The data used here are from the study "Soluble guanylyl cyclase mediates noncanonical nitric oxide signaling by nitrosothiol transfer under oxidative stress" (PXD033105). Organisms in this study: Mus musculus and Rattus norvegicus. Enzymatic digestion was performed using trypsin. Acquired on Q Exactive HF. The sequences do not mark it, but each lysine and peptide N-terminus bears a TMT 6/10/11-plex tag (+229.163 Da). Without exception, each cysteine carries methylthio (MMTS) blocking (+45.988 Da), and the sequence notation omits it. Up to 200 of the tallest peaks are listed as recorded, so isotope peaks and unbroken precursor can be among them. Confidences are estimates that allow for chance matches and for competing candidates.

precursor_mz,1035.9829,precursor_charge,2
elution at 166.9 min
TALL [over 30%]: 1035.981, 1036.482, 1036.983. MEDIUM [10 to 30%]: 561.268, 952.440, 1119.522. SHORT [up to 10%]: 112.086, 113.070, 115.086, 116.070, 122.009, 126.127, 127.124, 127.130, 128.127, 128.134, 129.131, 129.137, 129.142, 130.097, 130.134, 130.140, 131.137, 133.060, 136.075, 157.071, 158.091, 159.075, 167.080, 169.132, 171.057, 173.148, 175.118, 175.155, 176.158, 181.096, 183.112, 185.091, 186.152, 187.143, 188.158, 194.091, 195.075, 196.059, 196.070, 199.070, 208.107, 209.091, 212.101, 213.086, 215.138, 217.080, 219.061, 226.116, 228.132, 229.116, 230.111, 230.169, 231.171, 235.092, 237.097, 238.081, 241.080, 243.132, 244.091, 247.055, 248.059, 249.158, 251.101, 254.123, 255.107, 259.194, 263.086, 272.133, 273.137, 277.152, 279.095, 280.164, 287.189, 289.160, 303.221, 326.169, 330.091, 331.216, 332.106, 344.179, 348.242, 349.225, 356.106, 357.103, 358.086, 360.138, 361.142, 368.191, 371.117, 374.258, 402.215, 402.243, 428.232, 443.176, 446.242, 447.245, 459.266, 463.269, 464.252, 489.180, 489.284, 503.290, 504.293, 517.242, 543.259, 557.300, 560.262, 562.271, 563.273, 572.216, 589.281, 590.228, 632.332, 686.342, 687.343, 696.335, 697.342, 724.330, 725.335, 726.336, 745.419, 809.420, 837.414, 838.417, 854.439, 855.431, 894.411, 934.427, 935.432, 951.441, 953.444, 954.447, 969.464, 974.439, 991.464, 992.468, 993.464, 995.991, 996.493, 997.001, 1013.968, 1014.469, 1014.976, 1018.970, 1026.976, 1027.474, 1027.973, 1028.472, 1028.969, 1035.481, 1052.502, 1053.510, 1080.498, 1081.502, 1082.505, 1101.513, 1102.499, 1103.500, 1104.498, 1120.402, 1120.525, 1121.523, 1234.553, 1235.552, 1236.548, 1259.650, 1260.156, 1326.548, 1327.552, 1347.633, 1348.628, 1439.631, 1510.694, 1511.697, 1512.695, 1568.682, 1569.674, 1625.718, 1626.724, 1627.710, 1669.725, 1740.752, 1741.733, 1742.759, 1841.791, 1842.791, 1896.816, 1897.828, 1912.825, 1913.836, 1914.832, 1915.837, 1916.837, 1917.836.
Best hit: TDDYLDQPCLETINR (confidence 99%)
Molecular formula: C84[13C]4H140N21[15N]O31S2
Precursor error: -4.3 ppm
Order not shown by the fragments: none
Assigned peaks: 175.118 -> y1, 289.160 -> y2, 402.243 -> y3, 503.290 -> y4, 632.332 -> y5, 745.419 -> y6, 894.411 -> y7, 991.464 -> y8, 1119.522 -> y9, 560.262 -> y9²⁺, 1234.553 -> y10, 1347.633 -> y11, 1510.694 -> y12, 1625.718 -> y13, 1740.752 -> y14, 331.216 -> b1, 446.242 -> b2, 561.268 -> b3, 724.330 -> b4, 837.414 -> b5, 952.440 -> b6, 1080.498 -> b7, 1326.548 -> b9, 1439.631 -> b10, 1568.682 -> b11, 1669.725 -> b12, 158.091 -> y1-NH3, 272.133 -> y2-NH3, 974.439 -> y8-NH3, 1101.513 -> y9-H2O, 1102.499 -> y9-NH3, 428.232 -> b2-H2O, 543.259 -> b3-H2O, 934.427 -> b6-H2O, 303.221 -> a1, 696.335 -> a4, 809.420 -> a5, 1052.502 -> a7, 1026.976 -> p-H2O²⁺, 1027.474 -> p-NH3²⁺, 1035.981 -> p²⁺, 187.143 -> TI-CO internal, 215.138 -> TI internal, 219.061 -> PC-CO internal, 226.116 -> QP internal, 228.132 -> IN internal, 229.116 -> LD internal, 235.092 -> CL-CO internal, 243.132 -> LE internal, 244.091 -> DQ internal, 247.055 -> PC internal, 249.158 -> YL-CO internal, 251.101 -> DY-CO internal, 263.086 -> CL internal, 277.152 -> YL internal, 279.095 -> DY internal, 326.169 -> LET-H2O internal, 344.179 -> LET internal, 360.138 -> PCL internal, 489.180 -> PCLE internal, 590.228 -> PCLET internal, 112.086 -> imm. R-NH3, 136.075 -> imm. Y, 230.169 -> tag ion, 126.127 -> reporter, 127.124 -> reporter, 127.130 -> reporter, 128.127 -> reporter, 128.134 -> reporter, 129.131 -> reporter, 129.137 -> reporter, 129.142 -> reporter, 130.134 -> reporter, 130.140 -> reporter, 131.137 -> reporter, 231.171 -> tag ion isotope, 248.059 -> PC internal isotope, 273.137 -> y2-NH3 isotope, 361.142 -> PCL internal isotope, 447.245 -> b2 isotope, 504.293 -> y4 isotope, 562.271 -> b3 isotope, 563.273 -> b3 2nd isotope, 697.342 -> a4 isotope, 725.335 -> b4 isotope, 726.336 -> b4 2nd isotope, 838.417 -> b5 isotope, 935.432 -> b6-H2O isotope, 953.444 -> b6 isotope, 954.447 -> b6 2nd isotope, 992.468 -> y8 isotope, 993.464 -> y8 2nd isotope, 1027.973 -> p-NH3²⁺ isotope, 1028.472 -> p-NH3²⁺ 2nd isotope, 1028.969 -> p-NH3²⁺ 3rd isotope, 1036.482 -> p²⁺ isotope, 1036.983 -> p²⁺ 2nd isotope, 1053.510 -> a7 isotope, 1081.502 -> b7 isotope, 1082.505 -> b7 2nd isotope, 1103.500 -> y9-NH3 isotope, 1104.498 -> y9-NH3 2nd isotope, 1120.525 -> y9 isotope, 1121.523 -> y9 2nd isotope, 1235.552 -> y10 isotope, 1236.548 -> y10 2nd isotope, 1327.552 -> b9 isotope, 1348.628 -> y11 isotope, 1511.697 -> y12 isotope, 1512.695 -> y12 2nd isotope, 1569.674 -> b11 isotope, 1626.724 -> y13 isotope